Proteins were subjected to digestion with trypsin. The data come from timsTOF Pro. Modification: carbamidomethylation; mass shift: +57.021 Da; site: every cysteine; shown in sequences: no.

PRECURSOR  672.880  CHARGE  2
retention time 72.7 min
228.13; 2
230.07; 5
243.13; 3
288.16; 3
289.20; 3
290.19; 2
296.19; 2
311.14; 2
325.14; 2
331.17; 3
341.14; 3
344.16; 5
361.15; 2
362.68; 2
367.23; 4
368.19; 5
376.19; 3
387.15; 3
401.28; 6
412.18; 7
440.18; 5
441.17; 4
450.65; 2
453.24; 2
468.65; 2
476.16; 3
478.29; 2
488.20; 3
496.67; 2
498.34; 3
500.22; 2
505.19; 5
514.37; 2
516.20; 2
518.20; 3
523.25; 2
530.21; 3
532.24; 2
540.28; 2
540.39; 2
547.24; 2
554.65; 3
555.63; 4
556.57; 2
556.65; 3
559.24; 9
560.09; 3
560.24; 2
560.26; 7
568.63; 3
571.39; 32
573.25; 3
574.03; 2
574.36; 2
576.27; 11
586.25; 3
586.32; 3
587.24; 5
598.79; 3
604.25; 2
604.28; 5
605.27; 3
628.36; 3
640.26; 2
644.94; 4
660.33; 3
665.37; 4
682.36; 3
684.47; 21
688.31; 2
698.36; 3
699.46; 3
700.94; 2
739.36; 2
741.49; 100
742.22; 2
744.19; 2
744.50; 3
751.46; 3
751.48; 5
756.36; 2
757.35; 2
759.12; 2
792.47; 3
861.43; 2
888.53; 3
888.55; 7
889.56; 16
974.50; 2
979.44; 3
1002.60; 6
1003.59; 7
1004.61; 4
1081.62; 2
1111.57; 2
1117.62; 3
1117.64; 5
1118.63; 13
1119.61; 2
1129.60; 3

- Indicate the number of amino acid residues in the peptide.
  The peptide has 13 residues.

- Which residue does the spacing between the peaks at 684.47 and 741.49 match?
  The gap amounts to 57.02; the matching residue is glycine (G) at residue mass 57.02.

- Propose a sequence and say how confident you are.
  {"AGVDNFGLGLLLR": "99%"}

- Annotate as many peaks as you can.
  b3+: 228.13
b4-H2O+: 325.14
y3+: 401.28
b5-NH3+: 440.18
y4+: 514.37
y5+: 571.39
a6+: 576.27
b6-H2O+: 586.25
b6-NH3+: 587.24
b6+: 604.28
y12-H2O++: 628.36
y6+: 684.47
y7+: 741.49
b8-H2O+: 756.36
b8-NH3+: 757.35
y8+: 888.55
y9+: 1002.60
y10+: 1117.64

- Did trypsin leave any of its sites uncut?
  Missed cleavages: none.

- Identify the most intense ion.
  The peak at m/z 741.49 is the ion y7+, which here means the last 7 residues (GLGLLLR), charge 1+.

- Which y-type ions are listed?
  y3, y4, y5, y6, y7, y8, y9 and y10.

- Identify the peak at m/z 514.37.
  The peak at m/z 514.37 is the ion y4+, which here means the last 4 residues (LLLR), charge 1+.